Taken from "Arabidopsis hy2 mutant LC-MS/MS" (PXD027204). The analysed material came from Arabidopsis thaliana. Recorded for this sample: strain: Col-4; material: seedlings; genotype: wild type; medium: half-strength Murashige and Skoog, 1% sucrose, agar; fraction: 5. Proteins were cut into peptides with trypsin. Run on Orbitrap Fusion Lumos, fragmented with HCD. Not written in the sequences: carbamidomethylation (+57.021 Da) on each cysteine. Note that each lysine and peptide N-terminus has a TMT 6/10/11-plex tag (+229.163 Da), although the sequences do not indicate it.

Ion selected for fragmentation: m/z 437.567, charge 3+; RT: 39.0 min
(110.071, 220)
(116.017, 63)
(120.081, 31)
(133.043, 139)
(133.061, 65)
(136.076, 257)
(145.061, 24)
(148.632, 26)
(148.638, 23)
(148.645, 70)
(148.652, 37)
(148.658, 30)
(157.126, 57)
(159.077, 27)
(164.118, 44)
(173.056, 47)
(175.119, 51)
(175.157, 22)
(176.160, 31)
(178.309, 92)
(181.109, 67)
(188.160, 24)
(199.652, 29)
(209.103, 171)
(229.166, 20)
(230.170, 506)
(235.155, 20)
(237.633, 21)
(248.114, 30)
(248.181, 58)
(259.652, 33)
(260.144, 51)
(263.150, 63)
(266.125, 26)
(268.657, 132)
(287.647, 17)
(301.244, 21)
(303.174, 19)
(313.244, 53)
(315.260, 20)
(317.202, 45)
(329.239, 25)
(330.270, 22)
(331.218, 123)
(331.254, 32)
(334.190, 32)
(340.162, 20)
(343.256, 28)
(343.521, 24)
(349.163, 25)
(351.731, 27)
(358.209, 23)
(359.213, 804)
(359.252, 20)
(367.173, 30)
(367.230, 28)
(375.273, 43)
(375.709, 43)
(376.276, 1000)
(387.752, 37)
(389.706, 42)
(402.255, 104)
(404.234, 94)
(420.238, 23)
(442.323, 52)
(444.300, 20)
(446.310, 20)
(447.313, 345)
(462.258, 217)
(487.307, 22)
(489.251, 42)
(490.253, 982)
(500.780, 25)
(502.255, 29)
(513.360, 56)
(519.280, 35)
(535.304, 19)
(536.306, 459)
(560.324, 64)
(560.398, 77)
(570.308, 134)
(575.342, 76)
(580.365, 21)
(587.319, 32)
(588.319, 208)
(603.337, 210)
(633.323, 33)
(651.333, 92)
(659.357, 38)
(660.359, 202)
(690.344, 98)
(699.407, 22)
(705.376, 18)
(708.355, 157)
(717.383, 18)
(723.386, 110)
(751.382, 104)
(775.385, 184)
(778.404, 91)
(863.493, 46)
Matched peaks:
376.276 y1 +K
536.306 y2 +C
268.657 y2(2+)
651.333 y3 +D
708.355 y4 +G
359.213 b1 +E
490.253 b2 +M
603.337 b3 +L
660.359 b4 +G
775.385 b5 +D
359.252 y1-NH3
519.280 y2-NH3
260.144 y2-NH3(2+)
633.323 y3-H2O
690.344 y4-H2O
331.218 a1
462.258 a2
575.342 a3
145.061 internal GD-CO
173.056 internal GD
133.043 imm. C(cam)
230.170 tag ion
Top candidate: EMLGDCK (99%)
Formula: C49[13C]8H97N11[15N]2O17S2
Calculated mass: 1309.6776 Da
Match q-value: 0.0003